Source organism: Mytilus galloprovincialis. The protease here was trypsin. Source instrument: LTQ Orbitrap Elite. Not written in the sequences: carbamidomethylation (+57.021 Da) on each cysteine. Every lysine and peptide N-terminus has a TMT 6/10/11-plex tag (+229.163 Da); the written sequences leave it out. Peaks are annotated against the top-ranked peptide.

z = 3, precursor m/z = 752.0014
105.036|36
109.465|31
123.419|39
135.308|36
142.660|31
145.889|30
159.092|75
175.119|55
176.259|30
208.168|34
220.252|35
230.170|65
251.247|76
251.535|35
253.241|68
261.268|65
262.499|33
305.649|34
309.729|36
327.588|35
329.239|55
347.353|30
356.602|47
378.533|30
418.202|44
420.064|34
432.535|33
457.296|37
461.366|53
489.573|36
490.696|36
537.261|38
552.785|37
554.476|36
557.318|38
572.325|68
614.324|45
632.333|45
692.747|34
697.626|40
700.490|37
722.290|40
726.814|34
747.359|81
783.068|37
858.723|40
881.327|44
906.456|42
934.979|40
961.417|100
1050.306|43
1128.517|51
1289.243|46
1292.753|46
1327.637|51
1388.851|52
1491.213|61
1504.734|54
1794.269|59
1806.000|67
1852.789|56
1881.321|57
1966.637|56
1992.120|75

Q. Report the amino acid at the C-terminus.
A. Arginine, symbol R.

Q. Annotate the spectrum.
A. 175.119 -> y1, 418.202 -> y3, 632.333 -> y5, 747.359 -> y6, 329.239 -> b1, 457.296 -> b2, 572.325 -> b3, 961.417 -> b6, 614.324 -> y5-H2O, 159.092 -> imm W, 230.170 -> cleaved tag

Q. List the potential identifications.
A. VQDCNDTSGDWDTIQDR, probability 99%

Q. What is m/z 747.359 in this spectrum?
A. Peak at m/z 747.359, assigned y6: the last 6 residues (DTIQDR), charge 1+.

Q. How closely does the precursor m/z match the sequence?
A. Using the theoretical m/z of 752.0008, one obtains an error of +0.7 ppm.